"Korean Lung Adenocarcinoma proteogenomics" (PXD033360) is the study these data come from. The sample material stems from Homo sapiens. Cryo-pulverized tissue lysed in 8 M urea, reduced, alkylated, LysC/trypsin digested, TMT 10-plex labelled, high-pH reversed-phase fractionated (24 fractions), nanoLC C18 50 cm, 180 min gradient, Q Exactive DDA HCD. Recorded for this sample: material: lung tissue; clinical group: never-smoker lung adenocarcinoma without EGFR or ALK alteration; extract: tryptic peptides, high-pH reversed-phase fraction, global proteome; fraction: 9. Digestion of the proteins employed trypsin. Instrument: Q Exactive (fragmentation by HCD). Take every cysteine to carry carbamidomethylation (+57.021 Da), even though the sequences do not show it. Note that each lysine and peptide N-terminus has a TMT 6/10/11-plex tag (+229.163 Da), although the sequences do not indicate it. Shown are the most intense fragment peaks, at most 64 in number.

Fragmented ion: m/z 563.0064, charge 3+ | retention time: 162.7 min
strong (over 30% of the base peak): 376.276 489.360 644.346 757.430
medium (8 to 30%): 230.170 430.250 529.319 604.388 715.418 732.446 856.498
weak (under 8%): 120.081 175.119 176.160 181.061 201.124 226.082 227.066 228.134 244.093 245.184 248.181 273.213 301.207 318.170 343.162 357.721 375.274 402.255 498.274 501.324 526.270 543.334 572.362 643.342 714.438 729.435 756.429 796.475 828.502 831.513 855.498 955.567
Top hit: AEVDLVVQDLK
How sure: 99%
Precursor mass error: +0.3 ppm | Explained intensity: 91% | Bond coverage: 10 of 10 | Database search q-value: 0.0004 | From protein: Selenocysteine lyase (SCLY, Q96I15) | Position in protein: 425-435 | Taxon: Homo sapiens | Measured neutral mass: 1685.997 Da | Order not fixed by the main ion series: none
Annotated peaks: 644.346 (b4); 757.430 (b5); 489.360 (y2); 376.276 (y1); 604.388 (y3); 856.498 (b6); 230.170 (cleaved tag); 732.446 (y4); 430.250 (b2); 715.418 (y4-NH3); 529.319 (b3); 357.721 (y4-H2O 2+); 729.435 (a5); 831.513 (y5); 244.093 (internal QD); 828.502 (a6); 301.207 (b1); 228.134 (internal VQ); 343.162 (internal VQD); 402.255 (a2); 714.438 (y4-H2O); 955.567 (b7); 273.213 (a1); 501.324 (a3); 245.184 (y2 2+)